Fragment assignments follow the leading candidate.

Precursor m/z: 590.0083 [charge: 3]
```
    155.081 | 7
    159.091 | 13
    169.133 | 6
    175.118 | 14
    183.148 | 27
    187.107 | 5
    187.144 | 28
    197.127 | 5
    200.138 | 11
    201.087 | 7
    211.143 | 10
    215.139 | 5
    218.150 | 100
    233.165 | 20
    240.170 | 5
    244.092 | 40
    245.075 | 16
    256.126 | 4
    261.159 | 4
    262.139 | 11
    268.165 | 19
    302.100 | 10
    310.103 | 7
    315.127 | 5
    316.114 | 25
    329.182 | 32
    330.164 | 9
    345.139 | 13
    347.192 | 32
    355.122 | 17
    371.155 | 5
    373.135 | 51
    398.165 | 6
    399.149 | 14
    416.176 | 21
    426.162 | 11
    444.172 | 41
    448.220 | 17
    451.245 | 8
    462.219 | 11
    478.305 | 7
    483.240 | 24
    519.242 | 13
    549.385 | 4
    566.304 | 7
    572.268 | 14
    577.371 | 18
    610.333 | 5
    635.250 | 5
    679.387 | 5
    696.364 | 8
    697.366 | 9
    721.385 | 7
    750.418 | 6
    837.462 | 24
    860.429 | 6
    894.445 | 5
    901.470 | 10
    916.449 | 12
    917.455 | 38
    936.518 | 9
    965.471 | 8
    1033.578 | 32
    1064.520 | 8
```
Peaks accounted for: y1-NH3+ = 187.107, b3+ = 256.126, y5+ = 566.304, y6+ = 679.387, y7+ = 750.418, y8+ = 837.462, y9+ = 936.518, y10+ = 1033.578
Proposed sequence: SAPIGPIVPVSAIGHPAK[Carbamidomethyl]
Probability correct: 0.25
Alternative assignments: SAPIGPIVPVSAIGH[Carbamidomethyl]PAK 0.10
Too few site-determining ions to place the modification firmly.

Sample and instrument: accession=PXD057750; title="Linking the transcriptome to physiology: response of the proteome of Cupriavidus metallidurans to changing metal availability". Species of origin: Cupriavidus metallidurans CH34. The sample: medium: Tris-buffered mineral salt medium with sodium gluconate. The protease used was trypsin. Instrument: Orbitrap Exploris 480 (fragmentation by HCD).